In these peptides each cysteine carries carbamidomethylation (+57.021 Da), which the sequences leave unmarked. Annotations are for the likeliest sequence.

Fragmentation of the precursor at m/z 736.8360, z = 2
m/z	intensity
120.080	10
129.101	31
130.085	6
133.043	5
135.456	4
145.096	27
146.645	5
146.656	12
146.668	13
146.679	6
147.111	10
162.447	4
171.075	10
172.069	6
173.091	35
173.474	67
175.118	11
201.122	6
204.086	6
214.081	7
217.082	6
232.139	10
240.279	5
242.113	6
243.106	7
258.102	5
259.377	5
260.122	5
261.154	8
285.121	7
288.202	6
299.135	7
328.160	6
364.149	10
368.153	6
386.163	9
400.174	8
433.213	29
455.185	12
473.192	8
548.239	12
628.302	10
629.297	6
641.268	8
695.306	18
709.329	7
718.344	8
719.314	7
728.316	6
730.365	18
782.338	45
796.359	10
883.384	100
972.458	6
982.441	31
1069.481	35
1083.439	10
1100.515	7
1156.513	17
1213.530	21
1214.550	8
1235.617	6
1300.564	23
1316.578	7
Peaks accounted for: 120.080: Imm-F, 145.096: a2, 172.069: internal GN, 173.091: b2, 201.122: internal VT, 242.113: b3-H2O, 260.122: b3, 299.135: b4-H2O, 386.163: b5-H2O, 433.213: y4, 473.192: b6-H2O, 548.239: y5, 695.306: y6, 728.316: precursor-NH3++, 782.338: y7, 883.384: y8, 1069.481: y10, 1156.513: y11, 1213.530: y12, 1300.564: y13
Possible peptides:
1. TASGSSVTSFDGNRS | 99%
Modifications: none | Error: +2.4 ppm | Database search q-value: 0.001 | Precursor neutral mass: 1471.657 Da | Termini: one end was not made by the enzyme

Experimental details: Organism(s): Labeo rohita. Recorded for this sample: material: intestine tissue; treatment: vehicle (PBS injection); time: 48 hours post infection. Proteins were subjected to digestion with trypsin. For these measurements the instrument was Orbitrap Fusion and fragmentation was done by HCD.